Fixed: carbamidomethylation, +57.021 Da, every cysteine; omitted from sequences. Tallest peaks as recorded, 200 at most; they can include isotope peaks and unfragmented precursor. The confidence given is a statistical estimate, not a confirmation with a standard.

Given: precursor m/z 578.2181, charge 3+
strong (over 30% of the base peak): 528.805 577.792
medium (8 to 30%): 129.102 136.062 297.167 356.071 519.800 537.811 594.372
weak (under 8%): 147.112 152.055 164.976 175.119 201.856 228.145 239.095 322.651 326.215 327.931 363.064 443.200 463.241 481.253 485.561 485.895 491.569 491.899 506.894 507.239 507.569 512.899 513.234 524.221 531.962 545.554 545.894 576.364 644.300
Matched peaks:
- 129.10: y1-H2O
- 147.11: y1
- 322.65: y6(2+)
- 507.24: y5
- 524.22: y9(2+)
- 545.55: parent-H3PO4(3+)
- 545.89: parent-H3PO4(3+) 13C
- 644.30: y6
What it could be:
* KM(+15.99)S(+79.97)QDS(+79.97)VHHTSGDK - 0.90
PTMs: oxidation on M2, phosphorylation on S3 and phosphorylation on S6
Elemental formula: C62H103N21O31P2S
Calculated mass: 1731.6325 Da
Precursor error: -0.0 ppm
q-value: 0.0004
Source protein: Src kinase-associated phosphoprotein 2 (SKAP2, O75563)
Protein positions: 281-294
Organism: Homo sapiens

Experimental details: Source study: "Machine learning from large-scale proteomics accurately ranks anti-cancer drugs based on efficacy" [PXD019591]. The sample is from Homo sapiens. Conditions of this sample: material: cancer cell line. Proteolysis: trypsin. Note that the instrument was Q Exactive Plus.